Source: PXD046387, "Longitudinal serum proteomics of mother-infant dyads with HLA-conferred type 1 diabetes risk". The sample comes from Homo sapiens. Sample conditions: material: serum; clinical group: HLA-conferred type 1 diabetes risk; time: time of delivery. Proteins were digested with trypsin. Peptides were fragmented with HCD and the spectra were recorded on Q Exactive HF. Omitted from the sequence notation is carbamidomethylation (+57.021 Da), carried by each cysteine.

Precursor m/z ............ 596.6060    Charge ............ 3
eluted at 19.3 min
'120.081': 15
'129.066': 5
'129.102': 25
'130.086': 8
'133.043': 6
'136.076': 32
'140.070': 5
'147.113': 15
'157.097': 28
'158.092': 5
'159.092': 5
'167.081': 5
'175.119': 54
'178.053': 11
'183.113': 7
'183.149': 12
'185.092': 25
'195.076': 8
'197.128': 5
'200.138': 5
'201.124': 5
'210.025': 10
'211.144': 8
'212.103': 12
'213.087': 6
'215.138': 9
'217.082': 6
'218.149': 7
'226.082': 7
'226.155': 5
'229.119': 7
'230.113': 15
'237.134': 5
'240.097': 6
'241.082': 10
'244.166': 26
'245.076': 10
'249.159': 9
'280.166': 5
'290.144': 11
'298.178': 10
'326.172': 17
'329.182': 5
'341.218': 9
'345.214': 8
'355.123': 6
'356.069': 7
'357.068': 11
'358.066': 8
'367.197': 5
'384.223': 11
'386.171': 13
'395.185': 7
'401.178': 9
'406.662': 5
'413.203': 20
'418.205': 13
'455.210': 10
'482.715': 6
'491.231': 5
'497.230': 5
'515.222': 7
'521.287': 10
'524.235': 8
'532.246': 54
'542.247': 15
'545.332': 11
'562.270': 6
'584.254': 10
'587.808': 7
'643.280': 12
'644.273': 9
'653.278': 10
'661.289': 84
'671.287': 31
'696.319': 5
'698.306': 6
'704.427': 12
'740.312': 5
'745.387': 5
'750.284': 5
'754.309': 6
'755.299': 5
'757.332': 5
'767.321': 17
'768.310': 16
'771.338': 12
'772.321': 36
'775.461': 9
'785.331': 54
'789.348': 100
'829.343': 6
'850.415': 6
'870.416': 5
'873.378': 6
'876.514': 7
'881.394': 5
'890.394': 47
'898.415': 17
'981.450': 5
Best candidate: SPLDEENLTQENQDR (confidence 95%)
PTMs: none
Monoisotopic mass: 1786.7969 Da
Explained intensity: 66%
Bond coverage: 13 of 14
From protein: Alpha-1-antichymotrypsin (SERPINA3, P01011)
Organism: Homo sapiens
Observed mass: 1786.796 Da
Order taken from the database: S1-P2
Fragment ions:
y_6: 789.348
y_5: 661.289
b_7: 785.331
y_4: 532.246
y_1: 175.119
y_7: 890.394
y_6-NH3: 772.321
b_6: 671.287
a_2: 157.097
b_2: 185.092
b_4: 413.203
int. PLD: 326.172
b_7-H2O: 767.321
b_8: 898.415
b_7-NH3: 768.310
b_5: 542.247
int. TQ: 230.113
y_3: 418.205
y_6-H2O++: 386.171
y_5-H2O: 643.280
y_6-H2O: 771.338
int. TQ-H2O: 212.103
int. PL-CO: 183.149
y_2: 290.144
b_3: 298.178
b_6-H2O: 653.278
int. PLDE: 455.210
int. DE: 245.076
int. PLDEE: 584.254
int. LT: 215.138
y_3-NH3: 401.178
b_5-H2O: 524.235
int. PL: 211.144
int. LD: 229.119
y_4-NH3: 515.222
int. DE-CO: 217.082
y_7-NH3: 873.378
a_7: 757.332
b_3-H2O: 280.166
int. LT-H2O: 197.128
y_1-NH3: 158.092
b_8-NH3: 881.394
int. LD-CO: 201.124
a_8: 870.416
b_2-H2O: 167.081
b_9-H2O: 981.450
int. NLT: 329.182